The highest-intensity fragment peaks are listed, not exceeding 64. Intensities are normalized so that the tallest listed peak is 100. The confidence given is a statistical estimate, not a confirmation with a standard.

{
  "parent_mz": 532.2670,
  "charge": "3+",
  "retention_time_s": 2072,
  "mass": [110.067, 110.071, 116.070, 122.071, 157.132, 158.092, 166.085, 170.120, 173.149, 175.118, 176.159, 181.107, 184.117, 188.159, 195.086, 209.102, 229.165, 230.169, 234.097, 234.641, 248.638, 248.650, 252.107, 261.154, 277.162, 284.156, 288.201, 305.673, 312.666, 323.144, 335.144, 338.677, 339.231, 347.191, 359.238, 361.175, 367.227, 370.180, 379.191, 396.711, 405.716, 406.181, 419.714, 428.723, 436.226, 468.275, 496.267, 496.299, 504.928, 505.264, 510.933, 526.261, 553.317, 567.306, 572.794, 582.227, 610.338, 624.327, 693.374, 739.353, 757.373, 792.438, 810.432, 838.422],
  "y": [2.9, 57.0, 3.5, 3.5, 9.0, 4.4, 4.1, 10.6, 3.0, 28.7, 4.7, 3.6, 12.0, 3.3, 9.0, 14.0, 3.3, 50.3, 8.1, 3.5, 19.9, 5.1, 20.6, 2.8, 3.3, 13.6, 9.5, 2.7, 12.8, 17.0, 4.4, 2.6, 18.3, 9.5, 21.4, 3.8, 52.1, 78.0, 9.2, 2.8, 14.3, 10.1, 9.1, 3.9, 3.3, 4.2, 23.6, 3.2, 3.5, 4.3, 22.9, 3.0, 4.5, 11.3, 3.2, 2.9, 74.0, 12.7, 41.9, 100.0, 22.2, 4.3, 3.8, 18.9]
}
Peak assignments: b5 (739.353); b5²⁺ (370.180); y6 (610.338); imm. H (110.071); b1 (367.227); whole tag (230.169); y7-CH4SO (693.374); y1 (175.118); b2 (496.267); prec-CH4SO³⁺ (510.933); y7 (757.373); y3 (359.238); internal GGH (252.107); b2²⁺ (248.638); b6 (838.422); a1 (339.231); internal GGHA (323.144); internal HA (209.102); b3²⁺ (284.156); b4²⁺ (312.666); b4 (624.327); b1²⁺ (184.117); b3 (567.306); y7-CH4SO²⁺ (347.191); y2 (288.201); y7²⁺ (379.191); b6²⁺ (419.714); internal GH (195.086); y4²⁺ (248.650); y5 (553.317); y1-NH3 (158.092); y8-CH4SO (792.438); a2 (468.275); y8²⁺ (428.723); b5-H2O²⁺ (361.175); internal HA-CO (181.107); y5²⁺ (277.162); y4 (496.299); prec-H2O³⁺ (526.261); y6²⁺ (305.673)
Top candidate: [TMT6plex]-HEAGDVM[Oxidation]GGHAIR
P(correct): 99%
Alternatives: none in contention
Error: -5.8 ppm | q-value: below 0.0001 | Precursor neutral mass: 1593.779 Da | Order not shown by the fragments: none

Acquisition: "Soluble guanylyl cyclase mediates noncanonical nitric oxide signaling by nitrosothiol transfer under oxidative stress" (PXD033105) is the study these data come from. Organisms in this study: Mus musculus and Rattus norvegicus. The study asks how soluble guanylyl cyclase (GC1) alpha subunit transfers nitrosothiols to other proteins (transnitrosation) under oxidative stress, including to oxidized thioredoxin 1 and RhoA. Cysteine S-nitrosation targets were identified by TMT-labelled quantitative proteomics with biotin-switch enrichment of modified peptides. The digesting enzyme was trypsin. Measurements were performed with Q Exactive HF as the instrument.